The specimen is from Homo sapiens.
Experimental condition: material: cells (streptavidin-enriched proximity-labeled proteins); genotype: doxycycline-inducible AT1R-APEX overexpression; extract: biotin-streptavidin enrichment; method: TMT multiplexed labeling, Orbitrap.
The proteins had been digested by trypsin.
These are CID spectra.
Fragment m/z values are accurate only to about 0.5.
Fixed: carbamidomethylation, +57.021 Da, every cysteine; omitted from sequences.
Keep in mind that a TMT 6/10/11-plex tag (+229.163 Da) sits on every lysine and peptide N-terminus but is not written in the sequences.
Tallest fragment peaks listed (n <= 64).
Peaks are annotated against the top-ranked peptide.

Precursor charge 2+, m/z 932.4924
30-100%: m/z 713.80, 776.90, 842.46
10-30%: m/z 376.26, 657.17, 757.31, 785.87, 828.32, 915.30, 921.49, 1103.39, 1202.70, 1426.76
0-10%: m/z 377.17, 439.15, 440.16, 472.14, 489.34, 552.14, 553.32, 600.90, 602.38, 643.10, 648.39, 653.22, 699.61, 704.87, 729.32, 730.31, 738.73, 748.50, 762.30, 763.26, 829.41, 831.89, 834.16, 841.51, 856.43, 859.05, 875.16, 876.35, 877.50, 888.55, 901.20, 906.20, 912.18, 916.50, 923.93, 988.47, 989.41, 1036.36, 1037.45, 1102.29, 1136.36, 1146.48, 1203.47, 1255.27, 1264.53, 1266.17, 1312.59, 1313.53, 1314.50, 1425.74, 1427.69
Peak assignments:
439.15 → y4
552.14 → y5 +I
762.30 → y7 +PI
876.35 → y8 +N
1036.36 → y9 +C
472.14 → b2 +EL
600.90 → b3 +E
729.32 → b4 +Q
828.32 → b5 +V
988.47 → b6 +C
1102.29 → b7 +N
1312.59 → b9 +PI
1425.74 → b10 +I
440.16 → y4 isotope
Candidates:
  ELEQVCNPIISGLY (90%)
Mods: only the fixed ones
Elemental formula: C80[13C]4H135N18[15N]O26S
Error: +2.8 ppm
Species: Homo sapiens
Observed mass: 1862.970 Da
Peptide ends: one end was not made by the enzyme
Residues the ladder does not order: E1-L2, P8-I9, S11-Y14